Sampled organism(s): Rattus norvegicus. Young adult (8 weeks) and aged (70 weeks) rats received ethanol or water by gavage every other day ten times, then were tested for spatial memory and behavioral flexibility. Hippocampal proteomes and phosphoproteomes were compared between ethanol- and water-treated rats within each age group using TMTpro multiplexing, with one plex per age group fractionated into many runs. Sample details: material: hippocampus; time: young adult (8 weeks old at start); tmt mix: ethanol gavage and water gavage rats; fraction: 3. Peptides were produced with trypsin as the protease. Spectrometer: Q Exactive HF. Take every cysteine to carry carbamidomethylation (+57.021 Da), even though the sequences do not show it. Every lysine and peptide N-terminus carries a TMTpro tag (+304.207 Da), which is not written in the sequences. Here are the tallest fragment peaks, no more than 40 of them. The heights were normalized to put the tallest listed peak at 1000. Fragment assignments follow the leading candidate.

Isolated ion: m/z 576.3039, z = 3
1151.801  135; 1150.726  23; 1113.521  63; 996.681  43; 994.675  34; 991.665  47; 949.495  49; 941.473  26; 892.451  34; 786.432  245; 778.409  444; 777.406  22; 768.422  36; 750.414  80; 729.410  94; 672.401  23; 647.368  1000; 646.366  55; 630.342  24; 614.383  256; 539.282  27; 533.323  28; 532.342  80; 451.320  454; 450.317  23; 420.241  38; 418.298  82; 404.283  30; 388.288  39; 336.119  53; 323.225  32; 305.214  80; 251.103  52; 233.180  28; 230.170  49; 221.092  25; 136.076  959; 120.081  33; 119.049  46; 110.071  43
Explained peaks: 451.320 = y1, 614.383 = y2, 729.410 = y3, 786.432 = y4, 949.495 = y5, 418.298 = b1, 532.342 = b2, 647.368 = b3, 778.409 = b4, 941.473 = b5, 1113.521 = b7, 768.422 = y4-18, 630.342 = b3-17, 750.414 = a4, 221.092 = YG internal, 336.119 = YGD internal, 136.076 = imm Y, 305.214 = cleaved tag
Proposed peptide: LNDMYGDYK 99%
Modifications: only the fixed ones
Molecular formula: C65[13C]14H121N13[15N]4O23S
Calculated monoisotopic mass: 1725.8893 Da
Precursor error: +0.3 ppm
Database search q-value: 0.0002
Protein match: Monocarboxylate transporter 1 (Slc16a1, P53987)
Precursor neutral mass: 1725.890 Da
Order not fixed by the main ion series: none